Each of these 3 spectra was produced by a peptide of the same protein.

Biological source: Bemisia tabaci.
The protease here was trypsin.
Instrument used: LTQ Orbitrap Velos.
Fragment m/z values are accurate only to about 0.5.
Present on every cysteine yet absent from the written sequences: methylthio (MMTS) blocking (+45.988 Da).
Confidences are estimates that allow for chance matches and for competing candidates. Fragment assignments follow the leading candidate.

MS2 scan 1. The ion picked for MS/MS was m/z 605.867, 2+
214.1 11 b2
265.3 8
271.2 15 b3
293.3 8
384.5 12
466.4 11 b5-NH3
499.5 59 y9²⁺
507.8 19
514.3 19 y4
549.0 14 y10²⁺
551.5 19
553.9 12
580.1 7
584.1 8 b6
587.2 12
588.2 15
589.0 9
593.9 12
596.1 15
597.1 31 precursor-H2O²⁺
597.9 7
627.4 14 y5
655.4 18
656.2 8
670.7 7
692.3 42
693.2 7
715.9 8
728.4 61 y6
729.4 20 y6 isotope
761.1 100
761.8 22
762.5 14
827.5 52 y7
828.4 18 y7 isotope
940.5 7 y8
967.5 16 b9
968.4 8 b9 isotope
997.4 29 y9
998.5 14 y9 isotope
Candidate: NVGLVTLNRPK (0.99)

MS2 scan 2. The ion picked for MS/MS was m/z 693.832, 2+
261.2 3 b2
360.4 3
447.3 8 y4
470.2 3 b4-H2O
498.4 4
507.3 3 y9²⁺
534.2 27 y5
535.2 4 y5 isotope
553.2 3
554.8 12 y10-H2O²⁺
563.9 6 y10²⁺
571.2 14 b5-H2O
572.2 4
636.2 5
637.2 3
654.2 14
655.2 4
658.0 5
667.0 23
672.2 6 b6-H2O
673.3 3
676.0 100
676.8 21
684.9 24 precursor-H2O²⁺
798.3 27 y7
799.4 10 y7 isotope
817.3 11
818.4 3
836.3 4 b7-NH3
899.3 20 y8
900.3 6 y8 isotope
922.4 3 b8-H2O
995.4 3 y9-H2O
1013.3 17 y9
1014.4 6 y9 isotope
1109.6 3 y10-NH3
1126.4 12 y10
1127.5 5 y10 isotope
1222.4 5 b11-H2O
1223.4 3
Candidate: EMLNTTYSSNVK (0.99)

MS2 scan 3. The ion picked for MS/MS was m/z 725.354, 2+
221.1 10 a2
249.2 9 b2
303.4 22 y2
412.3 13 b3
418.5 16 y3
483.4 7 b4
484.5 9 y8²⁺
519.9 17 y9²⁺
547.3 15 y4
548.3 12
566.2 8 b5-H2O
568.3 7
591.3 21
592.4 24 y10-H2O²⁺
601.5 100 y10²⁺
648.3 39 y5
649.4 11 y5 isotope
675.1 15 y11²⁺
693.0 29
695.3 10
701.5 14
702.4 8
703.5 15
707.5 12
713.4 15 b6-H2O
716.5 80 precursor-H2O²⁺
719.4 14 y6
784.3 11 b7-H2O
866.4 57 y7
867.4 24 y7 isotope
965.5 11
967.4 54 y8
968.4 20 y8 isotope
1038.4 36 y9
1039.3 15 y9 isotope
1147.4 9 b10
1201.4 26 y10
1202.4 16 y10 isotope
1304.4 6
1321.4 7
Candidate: TFYATFATEDRK (0.99)

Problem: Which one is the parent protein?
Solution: Probable enoyl-CoA hydratase, mitochondrial (BEMITA_LOCUS11625, A0A9P0AK08).

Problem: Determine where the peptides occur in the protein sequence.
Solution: NVGLVTLNRPK (51-61), EMLNTTYSSNVK (107-118), TFYATFATEDRK (267-278).

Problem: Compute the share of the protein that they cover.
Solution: Covered: 35 of 295 residues = 12%.